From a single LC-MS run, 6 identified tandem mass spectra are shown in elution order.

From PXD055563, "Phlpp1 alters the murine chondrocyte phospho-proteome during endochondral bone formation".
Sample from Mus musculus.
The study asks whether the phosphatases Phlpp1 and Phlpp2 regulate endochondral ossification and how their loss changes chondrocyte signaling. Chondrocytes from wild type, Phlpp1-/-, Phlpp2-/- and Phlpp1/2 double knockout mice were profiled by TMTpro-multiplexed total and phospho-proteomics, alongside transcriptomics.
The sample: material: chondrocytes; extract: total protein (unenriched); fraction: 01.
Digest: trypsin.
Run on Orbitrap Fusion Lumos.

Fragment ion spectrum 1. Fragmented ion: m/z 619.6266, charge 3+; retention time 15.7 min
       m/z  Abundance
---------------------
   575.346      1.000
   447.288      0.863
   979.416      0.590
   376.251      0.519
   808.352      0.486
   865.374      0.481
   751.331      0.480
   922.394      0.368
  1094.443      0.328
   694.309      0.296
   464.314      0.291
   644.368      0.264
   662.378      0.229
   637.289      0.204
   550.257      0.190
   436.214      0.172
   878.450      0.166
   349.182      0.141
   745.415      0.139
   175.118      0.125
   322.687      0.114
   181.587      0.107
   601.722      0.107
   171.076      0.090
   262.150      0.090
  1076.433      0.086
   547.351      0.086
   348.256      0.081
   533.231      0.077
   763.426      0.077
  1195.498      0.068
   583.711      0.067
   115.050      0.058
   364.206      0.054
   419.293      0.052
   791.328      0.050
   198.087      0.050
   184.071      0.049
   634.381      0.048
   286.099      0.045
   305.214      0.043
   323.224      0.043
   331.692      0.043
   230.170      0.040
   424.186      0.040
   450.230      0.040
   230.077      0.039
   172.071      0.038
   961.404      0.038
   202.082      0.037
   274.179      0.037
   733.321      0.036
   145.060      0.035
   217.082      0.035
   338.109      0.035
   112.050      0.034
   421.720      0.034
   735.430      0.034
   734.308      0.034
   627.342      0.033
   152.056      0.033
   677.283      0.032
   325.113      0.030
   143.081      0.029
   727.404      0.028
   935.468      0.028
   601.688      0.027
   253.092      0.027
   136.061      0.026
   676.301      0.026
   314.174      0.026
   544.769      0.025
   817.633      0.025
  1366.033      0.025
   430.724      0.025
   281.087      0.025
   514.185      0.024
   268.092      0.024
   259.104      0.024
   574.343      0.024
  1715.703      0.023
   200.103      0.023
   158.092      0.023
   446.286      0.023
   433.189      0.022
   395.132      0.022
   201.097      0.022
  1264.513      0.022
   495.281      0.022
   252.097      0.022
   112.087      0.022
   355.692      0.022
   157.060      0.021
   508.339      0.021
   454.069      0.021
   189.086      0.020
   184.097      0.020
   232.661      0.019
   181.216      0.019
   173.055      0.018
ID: (+304.21)-AAQSTDGGGGGGSNSSSR, very high, 99%
Mods: a TMTpro tag on the N-terminus; Taxon: Mus musculus
Ions assigned: 112.087 = immonium R-NH3, 115.050 = int. GG, 145.060 = int. GS, 158.092 = y1-NH3, 171.076 = int. ST-H2O, 172.071 = int. GGG, 173.055 = int. DG, 175.118 = y1, 184.071 = int. SN-H2O, 189.086 = int. ST, 200.103 = int. AQ, 202.082 = int. SN, 217.082 = int. TD, 230.077 = int. DGG, 259.104 = int. GSN, 262.150 = y2, 305.214 = whole tag, 348.256 = a1, 349.182 = y3, 376.251 = b1, 419.293 = a2, 424.186 = y10-H2O²⁺, 433.189 = y10²⁺, 436.214 = y4, 447.288 = b2, 533.231 = y5-NH3, 547.351 = a3, 550.257 = y5, 575.346 = b3, 634.381 = a4, 637.289 = y6, 644.368 = b4-H2O, 662.378 = b4, 676.301 = y7-H2O, 677.283 = y7-NH3, 694.309 = y7, 733.321 = y8-H2O, 734.308 = y8-NH3, 735.430 = a5, 745.415 = b5-H2O, 751.331 = y8, 763.426 = b5, 791.328 = y9-NH3, 808.352 = y9, 865.374 = y10, 878.450 = b6, 922.394 = y11, 935.468 = b7, 961.404 = y12-H2O, 979.416 = y12, 1076.433 = y13-H2O, 1094.443 = y13, 1195.498 = y14, 1264.513 = y15-H2O

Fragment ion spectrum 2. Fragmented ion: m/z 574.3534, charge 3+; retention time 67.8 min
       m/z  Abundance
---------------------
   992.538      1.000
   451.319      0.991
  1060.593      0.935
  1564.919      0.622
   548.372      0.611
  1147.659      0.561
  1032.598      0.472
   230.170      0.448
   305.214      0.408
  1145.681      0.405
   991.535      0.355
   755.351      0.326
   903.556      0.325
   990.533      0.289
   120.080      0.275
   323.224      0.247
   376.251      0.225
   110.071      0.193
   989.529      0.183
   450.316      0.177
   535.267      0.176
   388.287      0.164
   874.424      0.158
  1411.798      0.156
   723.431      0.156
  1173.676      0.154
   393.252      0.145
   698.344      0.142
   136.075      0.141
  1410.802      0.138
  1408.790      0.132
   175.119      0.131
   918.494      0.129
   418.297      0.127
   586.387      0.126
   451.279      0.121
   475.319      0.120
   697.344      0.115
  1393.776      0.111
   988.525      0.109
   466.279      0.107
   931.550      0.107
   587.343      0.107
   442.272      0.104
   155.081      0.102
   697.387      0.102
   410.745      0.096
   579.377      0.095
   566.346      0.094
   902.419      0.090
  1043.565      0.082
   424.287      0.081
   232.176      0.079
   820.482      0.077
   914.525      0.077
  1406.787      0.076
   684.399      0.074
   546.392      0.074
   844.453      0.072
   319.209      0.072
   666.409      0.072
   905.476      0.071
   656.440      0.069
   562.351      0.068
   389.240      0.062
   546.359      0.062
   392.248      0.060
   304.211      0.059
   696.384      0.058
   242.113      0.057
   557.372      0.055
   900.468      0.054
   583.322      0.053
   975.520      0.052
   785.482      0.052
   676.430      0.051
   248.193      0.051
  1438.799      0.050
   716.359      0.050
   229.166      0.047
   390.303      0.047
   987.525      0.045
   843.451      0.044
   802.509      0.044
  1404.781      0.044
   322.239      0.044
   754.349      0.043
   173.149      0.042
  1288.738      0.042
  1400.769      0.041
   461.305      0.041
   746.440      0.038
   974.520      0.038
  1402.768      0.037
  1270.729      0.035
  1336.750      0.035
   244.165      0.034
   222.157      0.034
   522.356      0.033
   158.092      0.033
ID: (+304.21)-RLVEEELPK(+304.21), high, 95%
Mods: a TMTpro tag on the N-terminus and a TMTpro tag on K9; Taxon: Mus musculus
Ions assigned: 305.214 = whole tag, 451.319 = y1, 466.279 = b5²⁺, 548.372 = y2, 557.372 = b2-NH3, 587.343 = b7²⁺, 656.440 = b3-NH3, 785.482 = b4-NH3, 802.509 = b4, 903.556 = a5, 914.525 = b5-NH3, 931.550 = b5, 1032.598 = a6, 1043.565 = b6-NH3, 1060.593 = b6, 1145.681 = a7, 1147.659 = y7, 1173.676 = b7, 1270.729 = b8

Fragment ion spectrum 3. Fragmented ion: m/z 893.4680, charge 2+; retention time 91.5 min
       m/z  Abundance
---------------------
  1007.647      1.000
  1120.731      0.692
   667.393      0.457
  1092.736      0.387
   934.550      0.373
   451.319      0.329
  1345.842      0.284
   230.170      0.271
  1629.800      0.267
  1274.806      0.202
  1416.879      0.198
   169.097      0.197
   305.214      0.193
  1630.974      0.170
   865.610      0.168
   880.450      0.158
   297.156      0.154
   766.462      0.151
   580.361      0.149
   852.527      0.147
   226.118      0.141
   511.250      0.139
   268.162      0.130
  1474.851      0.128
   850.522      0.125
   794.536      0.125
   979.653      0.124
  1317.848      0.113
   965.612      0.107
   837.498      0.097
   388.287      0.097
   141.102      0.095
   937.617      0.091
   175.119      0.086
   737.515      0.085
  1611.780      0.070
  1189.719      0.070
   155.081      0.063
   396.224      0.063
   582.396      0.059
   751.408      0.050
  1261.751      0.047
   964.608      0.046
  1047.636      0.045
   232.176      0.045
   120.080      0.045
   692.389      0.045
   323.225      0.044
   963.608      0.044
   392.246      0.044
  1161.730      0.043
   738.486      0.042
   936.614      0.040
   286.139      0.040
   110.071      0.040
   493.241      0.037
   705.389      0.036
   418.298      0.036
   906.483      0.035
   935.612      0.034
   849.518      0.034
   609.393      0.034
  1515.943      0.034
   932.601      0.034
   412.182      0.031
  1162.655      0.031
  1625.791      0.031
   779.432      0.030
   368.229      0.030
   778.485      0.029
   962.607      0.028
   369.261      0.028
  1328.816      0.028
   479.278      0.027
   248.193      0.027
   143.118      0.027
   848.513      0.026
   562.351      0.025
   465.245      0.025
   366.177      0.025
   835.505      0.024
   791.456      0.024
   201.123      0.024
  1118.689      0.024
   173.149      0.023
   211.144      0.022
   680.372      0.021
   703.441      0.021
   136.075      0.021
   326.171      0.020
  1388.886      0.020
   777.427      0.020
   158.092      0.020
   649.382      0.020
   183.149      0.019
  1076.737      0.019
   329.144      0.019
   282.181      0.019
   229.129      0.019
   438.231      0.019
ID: (+304.21)-SSVNVDEAFSSLAR, high, 90%
Mods: a TMTpro tag on the N-terminus; Taxon: Mus musculus
Ions assigned: 120.080 = immonium F, 158.092 = y1-NH3, 175.119 = y1, 229.129 = y2-NH3, 305.214 = whole tag, 392.246 = b1, 479.278 = b2, 680.372 = y6, 692.389 = b4, 751.408 = y7, 791.456 = b5, 880.450 = y8, 906.483 = b6

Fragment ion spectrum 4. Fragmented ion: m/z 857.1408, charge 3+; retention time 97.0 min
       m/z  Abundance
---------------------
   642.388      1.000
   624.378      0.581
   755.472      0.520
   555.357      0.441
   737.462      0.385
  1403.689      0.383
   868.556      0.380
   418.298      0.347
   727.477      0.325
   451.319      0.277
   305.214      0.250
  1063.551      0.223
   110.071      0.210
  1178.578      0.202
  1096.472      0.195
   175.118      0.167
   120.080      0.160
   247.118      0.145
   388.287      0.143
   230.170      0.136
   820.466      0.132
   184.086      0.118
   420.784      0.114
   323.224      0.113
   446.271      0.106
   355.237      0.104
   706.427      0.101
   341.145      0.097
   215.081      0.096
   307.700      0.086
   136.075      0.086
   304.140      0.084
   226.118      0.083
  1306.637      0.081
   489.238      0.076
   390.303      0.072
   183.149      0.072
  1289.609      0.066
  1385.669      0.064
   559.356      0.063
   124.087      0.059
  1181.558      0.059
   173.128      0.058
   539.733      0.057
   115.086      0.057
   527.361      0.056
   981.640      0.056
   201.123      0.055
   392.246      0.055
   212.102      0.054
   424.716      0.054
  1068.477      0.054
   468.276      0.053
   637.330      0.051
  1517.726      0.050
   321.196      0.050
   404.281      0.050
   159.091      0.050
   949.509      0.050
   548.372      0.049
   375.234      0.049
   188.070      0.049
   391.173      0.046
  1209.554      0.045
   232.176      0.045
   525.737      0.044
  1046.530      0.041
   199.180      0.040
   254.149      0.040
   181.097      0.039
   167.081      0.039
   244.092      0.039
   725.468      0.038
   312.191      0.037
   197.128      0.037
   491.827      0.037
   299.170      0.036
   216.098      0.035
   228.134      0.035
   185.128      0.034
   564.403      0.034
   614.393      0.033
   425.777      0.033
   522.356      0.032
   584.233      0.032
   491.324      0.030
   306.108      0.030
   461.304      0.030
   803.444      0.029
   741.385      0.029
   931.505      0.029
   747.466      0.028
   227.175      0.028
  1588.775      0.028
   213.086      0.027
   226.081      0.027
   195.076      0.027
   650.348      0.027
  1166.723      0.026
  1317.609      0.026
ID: (+304.21)-LHSIILANPQDNENFIATVR, very high, 99%
Mods: a TMTpro tag on the N-terminus; Taxon: Mus musculus
Ions assigned: 110.071 = immonium H, 120.080 = immonium F, 173.128 = int. SI-CO, 175.118 = y1, 185.128 = int. LA, 199.180 = int. II-CO, 201.123 = int. SI, 212.102 = int. NP, 216.098 = int. QD-CO, 226.118 = int. PQ, 227.175 = int. II, 244.092 = int. QD, 299.170 = int. LAN, 305.214 = whole tag, 341.145 = int. PQD, 375.234 = y3, 390.303 = a1, 418.298 = b1, 425.777 = b5-H2O²⁺, 446.271 = y4, 491.324 = b6²⁺, 491.827 = b6²⁺ 13C, 527.361 = a2, 555.357 = b2, 559.356 = y5, 584.233 = int. PQDNE, 614.393 = a3, 624.378 = b3-H2O, 642.388 = b3, 706.427 = y6, 727.477 = a4, 737.462 = b4-H2O, 755.472 = b4, 803.444 = y7-NH3, 820.466 = y7, 868.556 = b5, 931.505 = y8-H2O, 949.509 = y8, 981.640 = b6, 1046.530 = y9-NH3, 1063.551 = y9, 1166.723 = b8, 1178.578 = y10, 1289.609 = y11-NH3, 1306.637 = y11, 1385.669 = y12-H2O, 1403.689 = y12, 1517.726 = y13, 1588.775 = y14

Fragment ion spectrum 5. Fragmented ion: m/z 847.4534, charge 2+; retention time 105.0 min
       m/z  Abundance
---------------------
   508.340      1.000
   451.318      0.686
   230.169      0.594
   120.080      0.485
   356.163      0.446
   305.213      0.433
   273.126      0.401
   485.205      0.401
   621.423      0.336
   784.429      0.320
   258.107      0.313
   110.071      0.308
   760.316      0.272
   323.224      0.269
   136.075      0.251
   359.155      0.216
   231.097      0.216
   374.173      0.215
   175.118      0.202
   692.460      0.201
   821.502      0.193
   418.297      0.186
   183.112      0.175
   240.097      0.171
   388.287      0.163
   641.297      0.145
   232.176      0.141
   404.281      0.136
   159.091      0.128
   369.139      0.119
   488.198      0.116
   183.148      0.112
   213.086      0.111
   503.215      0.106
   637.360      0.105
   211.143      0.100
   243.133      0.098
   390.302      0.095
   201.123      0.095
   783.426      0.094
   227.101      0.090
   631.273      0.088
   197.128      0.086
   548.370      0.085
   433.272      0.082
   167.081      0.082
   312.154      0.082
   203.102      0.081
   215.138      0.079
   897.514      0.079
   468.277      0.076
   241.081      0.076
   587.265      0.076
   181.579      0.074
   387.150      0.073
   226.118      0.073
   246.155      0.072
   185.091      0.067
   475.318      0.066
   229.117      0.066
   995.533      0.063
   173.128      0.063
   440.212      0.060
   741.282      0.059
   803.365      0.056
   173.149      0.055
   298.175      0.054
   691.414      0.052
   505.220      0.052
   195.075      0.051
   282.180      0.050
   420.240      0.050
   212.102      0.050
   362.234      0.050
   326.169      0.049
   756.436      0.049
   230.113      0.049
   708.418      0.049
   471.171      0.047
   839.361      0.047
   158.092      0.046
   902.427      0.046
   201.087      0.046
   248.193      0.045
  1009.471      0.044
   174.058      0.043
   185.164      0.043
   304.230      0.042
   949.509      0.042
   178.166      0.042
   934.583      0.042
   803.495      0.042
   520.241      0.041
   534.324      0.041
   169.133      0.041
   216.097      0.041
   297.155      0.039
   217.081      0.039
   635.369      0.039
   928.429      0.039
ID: (+42.01)-MVTEQEIEAIGK(+304.21), very high, 99%
Mods: acetylation on the N-terminus and a TMTpro tag on K12; Taxon: Mus musculus
Ions assigned: 174.058 = b1, 273.126 = b2, 305.213 = whole tag, 356.163 = b3-H2O, 359.155 = int. TEQ, 369.139 = int. EQE-H2O, 374.173 = b3, 387.150 = int. EQE, 451.318 = y1, 485.205 = b4-H2O, 488.198 = int. TEQE, 503.215 = b4, 508.340 = y2, 621.423 = y3, 631.273 = b5, 692.460 = y4, 760.316 = b6, 803.495 = y5-H2O, 821.502 = y5, 934.583 = y6
Probable co-eluting peptide: (+304.21)-QFGFIVLTTSAGIM(+15.99)DHEEAR (3+, m/z 848.10): 175.118 = y1, 246.155 = y2, 637.360 = b3, 641.297 = y5, 784.429 = b4, 897.514 = b5

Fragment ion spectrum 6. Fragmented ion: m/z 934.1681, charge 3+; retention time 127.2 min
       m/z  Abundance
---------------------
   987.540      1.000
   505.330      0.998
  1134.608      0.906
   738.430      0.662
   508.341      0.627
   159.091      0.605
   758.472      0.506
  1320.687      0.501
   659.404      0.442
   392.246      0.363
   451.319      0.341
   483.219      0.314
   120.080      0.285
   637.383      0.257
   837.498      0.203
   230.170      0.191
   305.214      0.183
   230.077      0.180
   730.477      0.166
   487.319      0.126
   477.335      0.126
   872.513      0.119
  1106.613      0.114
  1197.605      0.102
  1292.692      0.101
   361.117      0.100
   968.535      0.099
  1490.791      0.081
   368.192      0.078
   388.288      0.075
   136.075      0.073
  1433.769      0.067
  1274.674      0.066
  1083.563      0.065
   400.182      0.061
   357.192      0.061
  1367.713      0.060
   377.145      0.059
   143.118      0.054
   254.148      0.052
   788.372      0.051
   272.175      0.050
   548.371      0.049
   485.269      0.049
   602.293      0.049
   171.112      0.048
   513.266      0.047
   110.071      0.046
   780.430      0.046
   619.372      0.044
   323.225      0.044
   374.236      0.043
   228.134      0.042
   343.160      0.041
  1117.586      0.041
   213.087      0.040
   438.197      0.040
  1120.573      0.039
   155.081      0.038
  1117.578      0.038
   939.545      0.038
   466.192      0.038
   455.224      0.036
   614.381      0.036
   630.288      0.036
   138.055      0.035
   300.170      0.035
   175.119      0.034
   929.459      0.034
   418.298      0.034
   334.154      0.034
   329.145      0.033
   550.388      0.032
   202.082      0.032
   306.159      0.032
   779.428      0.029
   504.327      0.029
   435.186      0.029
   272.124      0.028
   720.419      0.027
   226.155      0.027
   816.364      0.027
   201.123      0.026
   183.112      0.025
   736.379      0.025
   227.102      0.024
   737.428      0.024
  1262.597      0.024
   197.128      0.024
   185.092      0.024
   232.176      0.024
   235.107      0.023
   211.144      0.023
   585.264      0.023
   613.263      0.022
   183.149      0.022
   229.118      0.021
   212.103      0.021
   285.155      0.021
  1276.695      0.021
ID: (+304.21)-SLPGVNDFWLGINDMVTEGK(+304.21), very high, 99%
Mods: a TMTpro tag on the N-terminus and a TMTpro tag on K20; Taxon: Mus musculus
Ions assigned: 120.080 = immonium F, 143.118 = int. LG-CO, 155.081 = int. PG, 159.091 = immonium W, 171.112 = int. LG, 183.112 = int. VT-H2O, 183.149 = int. LP-CO, 201.123 = int. VT, 202.082 = int. ND-CO, 211.144 = int. LP, 228.134 = int. IN, 230.077 = int. ND, 254.148 = int. PGV, 272.175 = int. WL-CO, 285.155 = int. GIN, 300.170 = int. WL, 305.214 = whole tag, 306.159 = int. FW-CO, 329.145 = int. VND, 334.154 = int. FW, 343.160 = int. IND, 357.192 = int. WLG, 361.117 = int. NDM, 368.192 = int. PGVN, 377.145 = int. NDF, 392.246 = b1, 400.182 = int. GIND, 451.319 = y1, 477.335 = a2, 483.219 = int. PGVND, 487.319 = b2-H2O, 505.330 = b2, 508.341 = y2, 619.372 = y3-H2O, 630.288 = int. PGVNDF, 637.383 = y3, 659.404 = b4, 720.419 = y4-H2O, 730.477 = a5, 738.430 = y4, 758.472 = b5, 837.498 = y5, 872.513 = b6, 968.535 = y6, 987.540 = b7, 1083.563 = y7, 1106.613 = a8, 1117.586 = b8-NH3, 1134.608 = b8, 1197.605 = y8, 1292.692 = y9-H2O, 1320.687 = b9, 1367.713 = y10, 1433.769 = b10, 1490.791 = b11